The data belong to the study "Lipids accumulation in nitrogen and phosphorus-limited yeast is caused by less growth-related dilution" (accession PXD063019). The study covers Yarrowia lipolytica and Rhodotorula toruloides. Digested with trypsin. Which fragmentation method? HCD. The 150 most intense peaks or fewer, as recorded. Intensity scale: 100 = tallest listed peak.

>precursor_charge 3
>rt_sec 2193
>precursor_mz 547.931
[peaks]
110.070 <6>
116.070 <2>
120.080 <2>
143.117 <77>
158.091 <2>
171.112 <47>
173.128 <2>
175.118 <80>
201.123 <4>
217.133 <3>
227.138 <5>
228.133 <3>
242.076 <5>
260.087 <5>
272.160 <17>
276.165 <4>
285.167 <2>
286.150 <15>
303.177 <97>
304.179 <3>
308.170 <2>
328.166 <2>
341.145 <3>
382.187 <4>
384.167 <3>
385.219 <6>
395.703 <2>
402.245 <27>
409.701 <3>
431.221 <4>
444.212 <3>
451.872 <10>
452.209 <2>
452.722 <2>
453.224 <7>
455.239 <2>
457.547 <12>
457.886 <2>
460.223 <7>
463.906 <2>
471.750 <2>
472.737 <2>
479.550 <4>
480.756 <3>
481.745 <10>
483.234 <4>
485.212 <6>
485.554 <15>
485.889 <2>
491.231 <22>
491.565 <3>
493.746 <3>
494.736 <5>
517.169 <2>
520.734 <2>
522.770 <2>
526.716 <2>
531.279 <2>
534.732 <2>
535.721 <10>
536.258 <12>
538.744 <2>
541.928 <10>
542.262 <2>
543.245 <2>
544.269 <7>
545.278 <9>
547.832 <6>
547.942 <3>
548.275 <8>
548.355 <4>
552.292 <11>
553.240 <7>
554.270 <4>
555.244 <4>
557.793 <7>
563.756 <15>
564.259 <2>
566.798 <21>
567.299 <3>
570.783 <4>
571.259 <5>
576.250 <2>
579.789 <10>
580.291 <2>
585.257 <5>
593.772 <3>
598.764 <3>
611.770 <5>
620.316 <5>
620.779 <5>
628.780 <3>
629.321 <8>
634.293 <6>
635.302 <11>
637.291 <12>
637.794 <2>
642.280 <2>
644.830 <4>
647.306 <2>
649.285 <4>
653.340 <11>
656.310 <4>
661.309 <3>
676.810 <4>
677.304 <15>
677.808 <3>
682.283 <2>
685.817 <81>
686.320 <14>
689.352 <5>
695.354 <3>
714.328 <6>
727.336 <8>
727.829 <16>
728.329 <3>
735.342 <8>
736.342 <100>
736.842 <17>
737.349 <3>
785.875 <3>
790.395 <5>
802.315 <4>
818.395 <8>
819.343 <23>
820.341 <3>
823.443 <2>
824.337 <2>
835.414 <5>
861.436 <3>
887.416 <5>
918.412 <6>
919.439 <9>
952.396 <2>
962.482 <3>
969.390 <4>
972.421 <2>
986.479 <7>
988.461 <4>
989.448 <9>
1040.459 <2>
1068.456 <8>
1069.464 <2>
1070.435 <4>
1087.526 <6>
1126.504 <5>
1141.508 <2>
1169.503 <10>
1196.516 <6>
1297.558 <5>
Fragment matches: 175.12 -> y(1) +R, 303.18 -> y(2) +Q, 402.25 -> y(3) +V, 553.24 -> y(4) +C[+47.9847], 682.28 -> y(5) +E, 819.34 -> y(6) +H, 918.41 -> y(7) +V, 989.45 -> y(8) +A, 1126.50 -> y(9) +H, 563.76 -> y(9)++, 637.29 -> y(10)++ +F, 685.82 -> y(11)++ +P, 457.55 -> y(11)+++, 736.34 -> y(12)++ +T, 491.23 -> y(12)+++, 785.88 -> y(13)++ +V, 171.11 -> b(2) +AV, 272.16 -> b(3) +T, 653.34 -> b(6) +PFH, 823.44 -> b(8) +AV, 480.76 -> b(9)++ +H, 545.28 -> b(10)++ +E, 620.78 -> b(11)++ +C[+47.9847], 158.09 -> y(1)-NH3, 285.17 -> y(2)-H2O, 286.15 -> y(2)-NH3, 385.22 -> y(3)-NH3, 802.32 -> y(6)-NH3, 972.42 -> y(8)-NH3, 555.24 -> y(9)-NH3++, 628.78 -> y(10)-NH3++, 676.81 -> y(11)-H2O++, 677.30 -> y(11)-NH3++, 727.34 -> y(12)-H2O++, 727.83 -> y(12)-NH3++, 471.75 -> b(9)-H2O++, 611.77 -> b(11)-H2O++, 661.31 -> b(12)-H2O++, 143.12 -> a(2), 541.93 -> prec-H2O+++, 173.13 -> internal VT-CO, 201.12 -> internal VT, 228.13 -> internal VQ, 308.17 -> internal HAV, 382.19 -> internal PFH, 453.22 -> internal PFHA, 455.24 -> internal FHAV, 483.23 -> internal TPFH, 517.17 -> internal VHEC[+47.9847], 552.29 -> internal PFHAV, 689.35 -> internal PFHAVH, 110.07 -> imm. H, 120.08 -> imm. F, 304.18 -> y(2) 13C, 491.57 -> y(12)+++ 13C, 542.26 -> prec-H2O+++ 13C, 564.26 -> y(9)++ 13C, 637.79 -> y(10)++ 13C, 677.81 -> y(11)-NH3++ 13C, 686.32 -> y(11)++ 13C, 728.33 -> y(12)-NH3++ 13C, 736.84 -> y(12)++ 13C, 737.35 -> y(12)++ 13C2, 820.34 -> y(6) 13C
Ranked matches:
1. AVTPFHAVHEC[+47.9847]VQR (fairly confident, 90%)
Molecular formula: C70H108N22O22S
Calculated mass: 1640.7729 Da
Explained intensity: 68%
Bonds covered: 13 of 13
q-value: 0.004
Measured neutral mass: 1640.771 Da
Residues whose order the peaks leave open: none